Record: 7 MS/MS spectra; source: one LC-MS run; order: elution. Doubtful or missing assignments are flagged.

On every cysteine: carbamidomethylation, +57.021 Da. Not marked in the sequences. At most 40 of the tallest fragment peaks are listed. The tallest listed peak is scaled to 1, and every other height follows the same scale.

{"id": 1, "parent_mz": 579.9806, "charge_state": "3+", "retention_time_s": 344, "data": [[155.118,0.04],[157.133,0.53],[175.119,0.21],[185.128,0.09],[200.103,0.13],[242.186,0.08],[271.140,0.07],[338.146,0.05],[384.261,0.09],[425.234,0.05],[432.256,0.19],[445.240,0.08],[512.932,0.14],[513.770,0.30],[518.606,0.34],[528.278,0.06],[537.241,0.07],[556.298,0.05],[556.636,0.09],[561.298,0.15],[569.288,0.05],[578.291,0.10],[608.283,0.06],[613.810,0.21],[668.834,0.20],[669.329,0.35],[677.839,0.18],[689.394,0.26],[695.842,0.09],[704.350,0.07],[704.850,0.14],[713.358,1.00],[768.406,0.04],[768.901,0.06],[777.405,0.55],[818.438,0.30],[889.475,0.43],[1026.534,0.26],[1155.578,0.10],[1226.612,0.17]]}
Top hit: ALKAQAEHAEKEKER
Confidence in the match: very high, 99%
PTMs: none | Theoretical neutral mass: 1736.9169 Da | Error: +1.7 ppm | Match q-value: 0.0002
Peak assignments:
157.133: a2
175.119: y1
185.128: b2
200.103: AQ internal
242.186: LK internal
271.140: AQA internal
338.146: AEH internal
384.261: b4
425.234: b8(2+)
432.256: y3
445.240: y7(2+)
513.770: y8(2+)
518.606: y13(3+)
556.298: y14(3+)
556.636: y14(3+) 13C
561.298: y4
569.288: y9-H2O(2+)
578.291: y9(2+)
613.810: y10(2+)
668.834: y11-H2O(2+)
669.329: y11-NH3(2+)
677.839: y11(2+)
689.394: y5
704.350: y12-H2O(2+)
704.850: y12-NH3(2+)
713.358: y12(2+)
768.406: y13-H2O(2+)
768.901: y13-H2O(2+) 13C
777.405: y13(2+)
818.438: y6
889.475: y7
1026.534: y8
1155.578: y9
1226.612: y10

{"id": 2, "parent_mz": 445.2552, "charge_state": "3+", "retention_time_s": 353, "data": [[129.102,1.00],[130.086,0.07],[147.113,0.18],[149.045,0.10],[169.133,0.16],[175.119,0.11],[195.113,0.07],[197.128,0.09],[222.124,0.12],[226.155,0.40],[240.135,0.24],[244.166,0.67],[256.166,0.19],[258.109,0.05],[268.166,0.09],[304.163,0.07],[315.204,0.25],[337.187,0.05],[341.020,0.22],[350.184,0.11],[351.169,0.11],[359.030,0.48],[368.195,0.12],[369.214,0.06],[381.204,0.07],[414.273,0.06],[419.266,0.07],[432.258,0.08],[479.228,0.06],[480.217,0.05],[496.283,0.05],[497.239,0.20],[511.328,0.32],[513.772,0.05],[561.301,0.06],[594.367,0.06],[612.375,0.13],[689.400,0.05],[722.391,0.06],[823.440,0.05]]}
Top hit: [-17.0265]-QKQEPKTPVAPK
Confidence in the match: very high, 99%
PTMs: cyclisation to pyroglutamate on the N-terminus | Theoretical neutral mass: 1332.7402 Da | Error: +2.7 ppm | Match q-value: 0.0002
Peak assignments:
129.102: y1-H2O
130.086: y1-NH3
147.113: y1
169.133: PV-CO internal
197.128: PV internal
222.124: b2-H2O
226.155: y2-H2O
240.135: b2
244.166: y2
256.166: y5(2+)
258.109: QE internal
268.166: PVA internal
315.204: y3
350.184: b3-H2O
351.169: b3-NH3
368.195: b3
369.214: TPVA internal
414.273: y4
419.266: y8(2+)
479.228: b4-H2O
480.217: b4-NH3
497.239: b4
511.328: y5
594.367: y6-H2O
612.375: y6
722.391: b6
823.440: b7

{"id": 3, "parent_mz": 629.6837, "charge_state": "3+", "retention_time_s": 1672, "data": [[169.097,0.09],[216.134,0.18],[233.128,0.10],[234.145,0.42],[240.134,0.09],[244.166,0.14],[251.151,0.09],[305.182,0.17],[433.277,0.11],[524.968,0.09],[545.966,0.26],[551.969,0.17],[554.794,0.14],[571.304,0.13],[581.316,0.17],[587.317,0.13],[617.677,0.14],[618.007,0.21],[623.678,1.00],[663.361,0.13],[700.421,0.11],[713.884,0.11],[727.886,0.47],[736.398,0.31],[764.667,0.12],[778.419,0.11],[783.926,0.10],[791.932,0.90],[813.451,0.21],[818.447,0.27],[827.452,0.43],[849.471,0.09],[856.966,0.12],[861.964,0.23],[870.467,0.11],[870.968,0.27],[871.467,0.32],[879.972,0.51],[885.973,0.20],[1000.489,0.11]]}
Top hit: VSEGDRLRVELAEKASK
Confidence in the match: high, 90%
PTMs: none | Theoretical neutral mass: 1886.0221 Da | Error: +3.8 ppm | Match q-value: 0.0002
Peak assignments:
169.097: b2-H2O
216.134: y2-H2O
234.145: y2
305.182: y3
433.277: y4
571.304: b10(2+)
623.678: precursor-H2O(3+)
663.361: b12(2+)
700.421: y12(2+)
727.886: b13(2+)
791.932: b14(2+)
818.447: b15-H2O(2+)
827.452: b15(2+)
861.964: b16-H2O(2+)
870.968: b16(2+)
871.467: b16(2+) 13C
885.973: y16-NH3(2+)

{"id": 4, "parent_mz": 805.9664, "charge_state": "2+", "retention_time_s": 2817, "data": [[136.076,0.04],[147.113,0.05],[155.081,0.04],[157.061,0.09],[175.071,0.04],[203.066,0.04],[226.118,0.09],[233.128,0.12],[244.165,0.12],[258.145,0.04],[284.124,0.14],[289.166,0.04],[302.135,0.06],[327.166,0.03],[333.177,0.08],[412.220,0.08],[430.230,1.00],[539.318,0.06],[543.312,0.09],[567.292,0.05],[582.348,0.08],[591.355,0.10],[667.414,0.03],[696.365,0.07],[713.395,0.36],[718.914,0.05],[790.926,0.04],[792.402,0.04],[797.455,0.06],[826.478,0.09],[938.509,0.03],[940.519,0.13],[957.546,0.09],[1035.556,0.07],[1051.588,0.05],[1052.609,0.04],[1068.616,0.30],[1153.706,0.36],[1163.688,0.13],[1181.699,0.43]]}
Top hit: RQLSLDINKLPGEK
Confidence in the match: very high, 99%
PTMs: none | Theoretical neutral mass: 1609.9152 Da | Error: +1.9 ppm | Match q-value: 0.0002
Peak assignments:
147.113: y1
155.081: PG internal
258.145: y2-H2O
284.124: PGE internal
333.177: y3
412.220: y4-H2O
430.230: y4
543.312: y5
582.348: b10-H2O(2+)
591.355: b10(2+)
696.365: b6-NH3
713.395: b6
718.914: y13-H2O(2+)
797.455: precursor-NH3(2+)
826.478: b7
940.519: b8
1051.588: b9-NH3
1068.616: b9
1153.706: a10
1163.688: b10-H2O
1181.699: b10

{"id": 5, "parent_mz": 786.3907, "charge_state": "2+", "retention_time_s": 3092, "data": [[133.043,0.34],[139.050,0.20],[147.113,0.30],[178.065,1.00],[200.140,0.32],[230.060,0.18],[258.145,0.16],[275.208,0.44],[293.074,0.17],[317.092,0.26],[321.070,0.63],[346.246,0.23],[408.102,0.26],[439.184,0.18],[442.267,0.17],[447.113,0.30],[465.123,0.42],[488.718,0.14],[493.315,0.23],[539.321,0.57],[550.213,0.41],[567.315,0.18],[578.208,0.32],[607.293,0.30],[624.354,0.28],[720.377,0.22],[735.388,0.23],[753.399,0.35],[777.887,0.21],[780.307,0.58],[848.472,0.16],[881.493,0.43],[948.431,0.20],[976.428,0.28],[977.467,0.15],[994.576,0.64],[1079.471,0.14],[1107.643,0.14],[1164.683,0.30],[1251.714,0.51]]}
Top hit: CCSGILKEMFAKK
Confidence in the match: very high, 99%
PTMs: only the fixed ones | Theoretical neutral mass: 1570.7670 Da | Error: -0.1 ppm | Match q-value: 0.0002
Peak assignments:
133.043: a1
147.113: y1
200.140: AK internal
258.145: KE internal
275.208: y2
293.074: a2
321.070: b2
346.246: y3
408.102: b3
447.113: b4-H2O
465.123: b4
493.315: y4
550.213: a5
578.208: b5
624.354: y5
735.388: y6-H2O
753.399: y6
777.887: precursor-NH3(2+)
881.493: y7
948.431: b8
994.576: y8
1079.471: b9
1164.683: y10
1251.714: y11

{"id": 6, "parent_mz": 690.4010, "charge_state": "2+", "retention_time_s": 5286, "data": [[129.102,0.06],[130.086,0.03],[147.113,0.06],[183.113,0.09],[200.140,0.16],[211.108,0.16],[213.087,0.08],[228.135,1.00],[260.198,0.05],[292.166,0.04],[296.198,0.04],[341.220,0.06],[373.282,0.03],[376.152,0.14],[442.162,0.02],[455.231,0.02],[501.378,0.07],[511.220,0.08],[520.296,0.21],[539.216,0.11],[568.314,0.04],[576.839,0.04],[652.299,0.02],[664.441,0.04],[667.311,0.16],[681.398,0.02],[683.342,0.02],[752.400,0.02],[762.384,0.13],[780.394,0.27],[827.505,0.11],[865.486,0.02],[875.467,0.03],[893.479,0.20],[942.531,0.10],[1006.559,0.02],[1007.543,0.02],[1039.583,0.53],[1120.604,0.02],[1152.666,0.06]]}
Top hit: LNLPDYYKIIK
Confidence in the match: very high, 99%
PTMs: none | Theoretical neutral mass: 1378.7860 Da | Error: +1.0 ppm | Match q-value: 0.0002
Peak assignments:
129.102: y1-H2O
130.086: y1-NH3
147.113: y1
200.140: a2
211.108: b2-NH3
213.087: PD internal
228.135: b2
260.198: y2
292.166: YK internal
341.220: b3
373.282: y3
376.152: PDY internal
442.162: DYY internal
455.231: YYK internal
501.378: y4
520.296: y8(2+)
539.216: PDYY internal
568.314: YYKI internal
576.839: y9(2+)
664.441: y5
667.311: PDYYK internal
681.398: precursor-H2O(2+)
780.394: PDYYKI internal
827.505: y6
942.531: y7
1039.583: y8
1120.604: b9
1152.666: y9

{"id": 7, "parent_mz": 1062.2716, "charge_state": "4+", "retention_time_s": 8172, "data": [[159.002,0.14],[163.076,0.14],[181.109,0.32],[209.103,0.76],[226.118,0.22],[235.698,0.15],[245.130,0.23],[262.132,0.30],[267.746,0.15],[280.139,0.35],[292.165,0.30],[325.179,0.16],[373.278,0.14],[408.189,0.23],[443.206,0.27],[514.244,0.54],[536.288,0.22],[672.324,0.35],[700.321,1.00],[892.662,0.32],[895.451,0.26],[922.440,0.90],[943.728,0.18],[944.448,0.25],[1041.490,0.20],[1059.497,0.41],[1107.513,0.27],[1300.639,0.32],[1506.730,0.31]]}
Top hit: HAAYAWPFYKPVDVEALGLHDYCDIIK[+14.0157]HPMDMSTIK
Confidence in the match: low, 45%
Other contenders: HAAYAWPFYK[+14.0157]PVDVEALGLHDYCDIIKHPMDMSTIK (low, 45%)
Peak assignments (first sequence):
181.109: a2
209.103: b2
245.130: PF internal
262.132: b3-H2O
280.139: b3
292.165: YK internal
408.189: PFY internal
443.206: b4
514.244: b5
536.288: PFYK internal
672.324: a6
700.321: b6
922.440: y8
944.448: b8
1041.490: y9-H2O
1059.497: y9
1107.513: b9

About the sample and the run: This sample is of Homo sapiens origin. The study asks how PRMT2/4-mediated arginine methylation regulates BRD4 in transcription and DNA repair. Myc-BRD4 expressed in HEK293T cells was immunoprecipitated, gel-separated and digested to map arginine methylation sites by LC-MS/MS. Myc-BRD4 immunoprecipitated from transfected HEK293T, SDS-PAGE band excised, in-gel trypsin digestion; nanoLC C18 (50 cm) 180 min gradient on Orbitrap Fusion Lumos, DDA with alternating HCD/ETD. Conditions of this sample: strain: HEK293T; material: Myc-BRD4 immunoprecipitate gel band; genotype: overexpression of Myc-BRD4. The digest was prepared with trypsin. Which instrument and fragmentation? Orbitrap Fusion Lumos and HCD.